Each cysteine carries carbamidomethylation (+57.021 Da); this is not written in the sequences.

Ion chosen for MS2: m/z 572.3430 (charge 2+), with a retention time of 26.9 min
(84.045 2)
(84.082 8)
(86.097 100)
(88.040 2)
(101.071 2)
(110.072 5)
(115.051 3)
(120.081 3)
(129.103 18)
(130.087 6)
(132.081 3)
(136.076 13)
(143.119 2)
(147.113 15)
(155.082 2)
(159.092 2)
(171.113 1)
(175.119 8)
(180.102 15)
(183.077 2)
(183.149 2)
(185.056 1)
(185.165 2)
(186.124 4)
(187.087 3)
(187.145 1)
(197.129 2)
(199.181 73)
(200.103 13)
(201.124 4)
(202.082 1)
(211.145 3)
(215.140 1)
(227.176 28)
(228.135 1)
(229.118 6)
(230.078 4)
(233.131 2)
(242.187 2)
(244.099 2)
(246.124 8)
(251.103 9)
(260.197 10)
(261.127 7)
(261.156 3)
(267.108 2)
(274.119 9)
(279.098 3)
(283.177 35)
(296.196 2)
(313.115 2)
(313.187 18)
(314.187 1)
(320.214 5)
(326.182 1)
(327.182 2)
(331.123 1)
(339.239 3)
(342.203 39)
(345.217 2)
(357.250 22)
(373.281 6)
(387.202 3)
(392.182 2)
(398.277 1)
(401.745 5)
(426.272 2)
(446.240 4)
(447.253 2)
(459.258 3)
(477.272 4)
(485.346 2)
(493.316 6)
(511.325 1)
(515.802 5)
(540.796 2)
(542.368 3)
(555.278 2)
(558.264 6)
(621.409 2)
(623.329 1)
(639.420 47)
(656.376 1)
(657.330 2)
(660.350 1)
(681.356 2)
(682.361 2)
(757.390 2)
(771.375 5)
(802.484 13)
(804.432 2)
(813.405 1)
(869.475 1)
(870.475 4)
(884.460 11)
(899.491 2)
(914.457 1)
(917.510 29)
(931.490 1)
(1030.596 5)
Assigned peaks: 84.082 -> immonium K-NH3, 86.097 -> immonium L/I, 88.040 -> immonium D, 129.103 -> y1-H2O, 130.087 -> y1-NH3, 136.076 -> immonium Y, 147.113 -> y1, 155.082 -> int(PG), 183.149 -> int(PL-CO), 186.124 -> int(GK), 199.181 -> a2, 201.124 -> int(LD-CO), 211.145 -> int(PL), 227.176 -> b2, 229.118 -> int(LD), 233.131 -> int(YP-CO), 242.187 -> y2-H2O, 251.103 -> int(DY-CO), 260.197 -> y2, 261.127 -> int(YP), 279.098 -> int(DY), 283.177 -> int(PGK), 320.214 -> y6++, 339.239 -> y3-H2O, 342.203 -> b3, 357.250 -> y3, 392.182 -> int(LDY), 401.745 -> y7++, 446.240 -> int(YPGK), 459.258 -> y8++, 485.346 -> y4, 493.316 -> int(PGKPL), 515.802 -> y9++, 542.368 -> y5, 639.420 -> y6, 802.484 -> y7, 917.510 -> y8, 1030.596 -> y9
Peptide call: LLDYPGKPLK
Probability: 0.99
Formula: C55H90N12O14
Theoretical neutral mass: 1142.6699 Da
Precursor error: +1.3 ppm
Explained intensity: 73%
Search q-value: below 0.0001
Observed mass: 1142.671 Da
Residues whose order the peaks leave open: none

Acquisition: Species: Photorhabdus laumondii. enzyme=trypsin. Mass spectrometer used: Q Exactive.